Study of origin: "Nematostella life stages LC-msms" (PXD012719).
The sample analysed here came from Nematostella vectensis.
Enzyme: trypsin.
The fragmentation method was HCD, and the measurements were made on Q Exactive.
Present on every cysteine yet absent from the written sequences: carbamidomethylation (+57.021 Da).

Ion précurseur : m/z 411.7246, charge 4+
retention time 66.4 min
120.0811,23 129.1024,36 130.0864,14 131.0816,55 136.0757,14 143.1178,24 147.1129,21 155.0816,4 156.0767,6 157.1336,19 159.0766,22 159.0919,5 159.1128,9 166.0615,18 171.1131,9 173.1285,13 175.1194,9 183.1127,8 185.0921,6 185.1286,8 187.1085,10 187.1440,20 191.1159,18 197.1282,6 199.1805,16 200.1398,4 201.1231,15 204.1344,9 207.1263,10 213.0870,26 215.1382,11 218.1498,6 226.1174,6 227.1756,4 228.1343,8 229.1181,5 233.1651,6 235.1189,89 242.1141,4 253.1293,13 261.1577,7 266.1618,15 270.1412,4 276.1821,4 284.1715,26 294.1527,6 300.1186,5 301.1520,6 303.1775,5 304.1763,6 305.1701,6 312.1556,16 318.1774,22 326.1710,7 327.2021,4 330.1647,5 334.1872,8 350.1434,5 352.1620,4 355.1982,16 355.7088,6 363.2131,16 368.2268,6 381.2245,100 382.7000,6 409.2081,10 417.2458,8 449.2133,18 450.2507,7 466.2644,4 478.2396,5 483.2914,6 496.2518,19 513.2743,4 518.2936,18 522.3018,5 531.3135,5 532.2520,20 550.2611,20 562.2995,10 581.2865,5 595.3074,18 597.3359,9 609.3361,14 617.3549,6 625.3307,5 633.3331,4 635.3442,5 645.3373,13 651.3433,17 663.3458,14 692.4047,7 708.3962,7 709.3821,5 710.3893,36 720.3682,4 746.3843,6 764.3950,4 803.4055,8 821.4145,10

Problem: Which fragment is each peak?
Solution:
147.1129  y1
284.1715  y2
381.2245  y3
191.1159  y3^2+
496.2518  y4
609.3361  y5
305.1701  y5^2+
710.3893  y6
159.0766  b2
303.1775  b6^2+
720.3682  b7
821.4145  b8
129.1024  y1-H2O
130.0864  y1-NH3
266.1618  y2-H2O
363.2131  y3-H2O
478.2396  y4-H2O
803.4055  b8-H2O
131.0816  a2
312.1556  internal DTI-H2O
326.1710  internal IDP
330.1647  internal DTI
334.1872  internal PHV
350.1434  internal DPH
352.1620  internal HVD
449.2133  internal PHVD
550.2611  internal PHVDT
663.3458  internal PHVDTI

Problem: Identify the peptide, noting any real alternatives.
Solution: SAIPHVDTITIDPHK
Confidence in the match: high, 99%
Also possible: none

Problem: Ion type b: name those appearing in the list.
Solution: b2, b6, b7 and b8.

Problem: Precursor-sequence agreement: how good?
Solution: The m/z calculates to 411.7242, so the error is +0.9 ppm.